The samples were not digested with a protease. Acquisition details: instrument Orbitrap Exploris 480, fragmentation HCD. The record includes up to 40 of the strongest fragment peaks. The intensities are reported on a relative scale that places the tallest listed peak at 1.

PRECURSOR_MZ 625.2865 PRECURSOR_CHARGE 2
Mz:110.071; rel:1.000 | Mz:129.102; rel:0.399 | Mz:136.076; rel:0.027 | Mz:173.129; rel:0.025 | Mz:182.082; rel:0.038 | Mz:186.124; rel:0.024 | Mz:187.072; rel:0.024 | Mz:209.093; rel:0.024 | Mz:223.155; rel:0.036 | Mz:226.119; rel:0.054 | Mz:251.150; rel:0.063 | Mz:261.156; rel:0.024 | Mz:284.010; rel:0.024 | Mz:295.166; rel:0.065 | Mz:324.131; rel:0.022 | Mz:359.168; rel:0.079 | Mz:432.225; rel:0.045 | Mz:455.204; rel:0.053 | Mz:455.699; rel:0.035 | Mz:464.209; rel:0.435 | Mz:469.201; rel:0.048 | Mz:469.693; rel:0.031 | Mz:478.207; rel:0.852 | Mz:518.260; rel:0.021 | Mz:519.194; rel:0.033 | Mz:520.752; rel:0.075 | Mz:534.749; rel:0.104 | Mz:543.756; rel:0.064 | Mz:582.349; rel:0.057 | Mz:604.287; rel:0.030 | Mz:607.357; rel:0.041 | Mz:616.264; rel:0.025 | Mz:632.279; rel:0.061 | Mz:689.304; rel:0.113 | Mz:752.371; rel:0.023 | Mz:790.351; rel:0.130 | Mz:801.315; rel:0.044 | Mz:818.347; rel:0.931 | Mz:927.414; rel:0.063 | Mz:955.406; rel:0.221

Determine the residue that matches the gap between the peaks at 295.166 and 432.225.
Spacing 137.059 -> histidine (H), residue mass 137.059.

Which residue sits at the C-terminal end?
Y, that is, tyrosine.

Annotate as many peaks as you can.
182.082 y1, 295.166 y2, 432.225 y3, 359.168 b3, 519.194 b4, 632.279 b5, 689.304 b6, 818.347 b7, 955.406 b8, 478.207 b8++, 534.749 b9++, 801.315 b7-NH3, 469.201 b8-H2O++, 469.693 b8-NH3++, 604.287 a5, 790.351 a7, 927.414 a8, 187.072 internal-GE, 223.155 internal-HL-CO, 251.150 internal-HL, 324.131 internal-GEH, 110.071 Imm-H, 136.076 Imm-Y

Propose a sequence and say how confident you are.
1. RSDC(+57.02)LGEHLY (prob. 99%)